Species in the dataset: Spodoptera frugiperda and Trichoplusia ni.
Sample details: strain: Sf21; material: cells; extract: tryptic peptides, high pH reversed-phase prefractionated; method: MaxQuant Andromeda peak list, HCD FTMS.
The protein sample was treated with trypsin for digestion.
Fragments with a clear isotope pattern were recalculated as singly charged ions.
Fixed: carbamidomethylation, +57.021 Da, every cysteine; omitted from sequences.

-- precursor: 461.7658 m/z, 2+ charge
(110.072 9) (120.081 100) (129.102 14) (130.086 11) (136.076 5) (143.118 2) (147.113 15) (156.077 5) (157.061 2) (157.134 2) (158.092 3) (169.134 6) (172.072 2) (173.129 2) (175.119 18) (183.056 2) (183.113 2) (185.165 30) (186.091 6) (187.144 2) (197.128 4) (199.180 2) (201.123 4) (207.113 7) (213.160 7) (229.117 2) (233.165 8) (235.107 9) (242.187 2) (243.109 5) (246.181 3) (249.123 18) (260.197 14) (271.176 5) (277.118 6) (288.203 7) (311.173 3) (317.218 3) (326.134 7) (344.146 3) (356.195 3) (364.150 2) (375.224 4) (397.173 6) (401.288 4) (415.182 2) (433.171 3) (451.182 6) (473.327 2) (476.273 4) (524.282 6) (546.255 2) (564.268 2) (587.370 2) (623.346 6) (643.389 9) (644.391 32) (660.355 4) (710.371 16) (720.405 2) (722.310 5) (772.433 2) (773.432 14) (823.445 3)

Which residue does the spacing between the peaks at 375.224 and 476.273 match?
The spacing of 101.049 matches threonine (T), whose residue mass is 101.048.

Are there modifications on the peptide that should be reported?
Modifications to report: none.

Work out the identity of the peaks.
ion	m/z
y1 +K	147.113
y2 +L	260.197
y3 +D	375.224
y4 +T	476.273
y5 +F	623.346
y6 +S	710.371
b2 +VL	213.160
y1-H2O	129.102
y1-NH3	130.086
y2-H2O	242.187
a2	185.165
internal-LS-CO	173.129
internal-LS-H2O	183.113
internal-LS	201.123
internal-SF-CO	207.113
internal-DL	229.117
internal-SF	235.107
internal-FT	249.123
internal-FTD	364.150
internal-SFTD	451.182
imm. F	120.081

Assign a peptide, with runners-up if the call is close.
VLSFTDLK (99%)

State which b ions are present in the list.
b2.

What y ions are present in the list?
y1, y2, y3, y4, y5 and y6.